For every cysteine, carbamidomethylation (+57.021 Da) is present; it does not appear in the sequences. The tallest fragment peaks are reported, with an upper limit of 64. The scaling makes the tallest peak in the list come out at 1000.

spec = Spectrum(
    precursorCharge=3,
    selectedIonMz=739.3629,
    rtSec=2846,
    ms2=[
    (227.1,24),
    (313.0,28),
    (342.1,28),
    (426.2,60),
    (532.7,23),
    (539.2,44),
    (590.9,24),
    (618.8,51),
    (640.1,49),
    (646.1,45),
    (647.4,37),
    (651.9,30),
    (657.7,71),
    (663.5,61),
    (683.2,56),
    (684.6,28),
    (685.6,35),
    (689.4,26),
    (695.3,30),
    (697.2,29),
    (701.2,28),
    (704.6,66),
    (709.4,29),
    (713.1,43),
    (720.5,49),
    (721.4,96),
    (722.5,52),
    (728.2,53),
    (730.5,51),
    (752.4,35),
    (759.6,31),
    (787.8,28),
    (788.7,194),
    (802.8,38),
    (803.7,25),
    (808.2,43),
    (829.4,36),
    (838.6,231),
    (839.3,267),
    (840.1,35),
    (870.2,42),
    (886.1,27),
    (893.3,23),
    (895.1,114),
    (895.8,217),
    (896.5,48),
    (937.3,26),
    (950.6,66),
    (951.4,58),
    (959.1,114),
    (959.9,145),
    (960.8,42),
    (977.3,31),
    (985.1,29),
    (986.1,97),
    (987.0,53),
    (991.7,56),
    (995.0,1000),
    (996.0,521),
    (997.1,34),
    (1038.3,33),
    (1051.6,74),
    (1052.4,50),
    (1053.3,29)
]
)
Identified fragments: 721.4 -> y6; 937.3 -> y8; 1038.3 -> y9; 709.4 -> y12^2; 788.7 -> y14^2; 839.3 -> y15^2; 895.8 -> y16^2; 959.9 -> y17^2; 995.0 -> y18^2; 1051.6 -> y19^2; 227.1 -> b2; 426.2 -> b4; 539.2 -> b5; 986.1 -> y18-H2O^2; 722.5 -> y6 M+1
Ranking:
#1 ILAQITGTEHLTESENDN(deam)TK with an M+1 precursor (90%)
Mods: deamidation on N18 | Calculated mass: 2214.0652 Da | Backbone bonds with an ion: 10 of 19 | Residues the ladder does not order: G7-T8, E9-L11, E13-S14, E15-K20

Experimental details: The protein sample was treated with trypsin for digestion. The data were collected using CID fragmentation. Expect fragment mass errors of up to 0.5 m/z.